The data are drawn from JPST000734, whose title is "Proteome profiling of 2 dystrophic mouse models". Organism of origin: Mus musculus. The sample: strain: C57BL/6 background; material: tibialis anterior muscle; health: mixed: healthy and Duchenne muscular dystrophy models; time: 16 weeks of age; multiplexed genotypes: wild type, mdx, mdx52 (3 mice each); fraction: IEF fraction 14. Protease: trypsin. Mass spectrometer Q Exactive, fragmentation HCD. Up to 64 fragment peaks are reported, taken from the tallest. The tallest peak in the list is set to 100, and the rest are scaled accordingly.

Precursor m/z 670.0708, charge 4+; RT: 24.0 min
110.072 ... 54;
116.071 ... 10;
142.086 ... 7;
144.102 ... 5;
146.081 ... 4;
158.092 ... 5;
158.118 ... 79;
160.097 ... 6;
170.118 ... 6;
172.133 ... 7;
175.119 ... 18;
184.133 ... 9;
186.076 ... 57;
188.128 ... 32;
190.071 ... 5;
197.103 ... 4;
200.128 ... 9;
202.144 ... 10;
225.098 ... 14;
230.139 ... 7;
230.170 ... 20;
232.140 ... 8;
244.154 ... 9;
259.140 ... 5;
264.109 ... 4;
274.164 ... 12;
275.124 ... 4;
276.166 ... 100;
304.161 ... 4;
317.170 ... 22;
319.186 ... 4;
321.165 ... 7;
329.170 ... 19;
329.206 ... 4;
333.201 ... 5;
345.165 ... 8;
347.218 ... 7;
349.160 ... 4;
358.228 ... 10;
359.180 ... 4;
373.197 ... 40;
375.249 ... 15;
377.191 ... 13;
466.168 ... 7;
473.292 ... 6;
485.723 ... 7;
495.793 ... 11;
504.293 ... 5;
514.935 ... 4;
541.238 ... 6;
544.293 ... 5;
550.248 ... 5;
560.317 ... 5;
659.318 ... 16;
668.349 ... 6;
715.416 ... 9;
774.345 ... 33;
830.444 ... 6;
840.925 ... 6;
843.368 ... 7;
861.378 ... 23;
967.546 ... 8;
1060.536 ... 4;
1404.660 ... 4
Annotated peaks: 175.119 is y1+ | 276.166 is y2+ | 495.793 is y6++ | 668.349 is y9++ | 358.228 is b1+ | 544.293 is b3+ | 659.318 is b4+ | 774.345 is b5+ | 861.378 is b6+ | 550.248 is b8++ | 158.092 is y1-NH3+ | 259.140 is y2-NH3+ | 843.368 is b6-H2O+ | 541.238 is b8-H2O++ | 715.416 is int(DLEK(tmt)) | 110.072 is immonium H | 230.170 is tag ion
Rank 1: (tmt)-QGEDN(deam)SHTQDTEDLEK(tmt)DTR (very high)
Chemical formula: C102[13C]8H175N29[15N]2O46; Theoretical neutral mass: 2676.2517 Da; Precursor error: +0.9 ppm; Bond coverage: 10 of 18; Source protein: Protein LYRIC (Mtdh, Q80WJ7); Species: Mus musculus; Stretches of unproven order: G2-E3, H7-T8, Q9-D10, T11-D13, L14-D17